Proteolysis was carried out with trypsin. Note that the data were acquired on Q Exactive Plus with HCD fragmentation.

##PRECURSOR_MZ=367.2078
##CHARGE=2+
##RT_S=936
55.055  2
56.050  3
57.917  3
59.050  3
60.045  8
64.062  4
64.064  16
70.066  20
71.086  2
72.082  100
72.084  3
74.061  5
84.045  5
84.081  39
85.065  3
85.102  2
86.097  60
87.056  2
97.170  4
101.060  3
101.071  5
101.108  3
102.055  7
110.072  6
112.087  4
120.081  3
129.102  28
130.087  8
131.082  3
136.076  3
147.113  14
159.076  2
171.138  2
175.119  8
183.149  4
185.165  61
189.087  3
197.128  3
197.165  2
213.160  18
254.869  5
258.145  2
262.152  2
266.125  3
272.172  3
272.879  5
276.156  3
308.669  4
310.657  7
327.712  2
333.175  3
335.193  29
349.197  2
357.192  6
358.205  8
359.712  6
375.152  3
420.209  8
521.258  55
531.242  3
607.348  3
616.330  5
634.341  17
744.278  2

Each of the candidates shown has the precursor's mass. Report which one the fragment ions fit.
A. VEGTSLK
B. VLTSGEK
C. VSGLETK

Option B.

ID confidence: 0.99
Explained peaks: 60.045 S immonium | 72.082 V immonium | 74.061 T immonium | 84.045 E-18 immonium | 84.081 K-17 immonium | 86.097 L/I immonium | 101.108 K immonium | 102.055 E immonium | 129.102 y1-18 | 130.087 y1-17 | 147.113 y1 | 185.165 a2 | 189.087 internal TS | 213.160 b2 | 258.145 y2-18 | 276.156 y2 | 308.669 y6-18^2 | 333.175 y3 | 358.205 precursor-18^2 | 375.152 internal TSGE | 420.209 y4 | 521.258 y5 | 616.330 y6-18 | 634.341 y6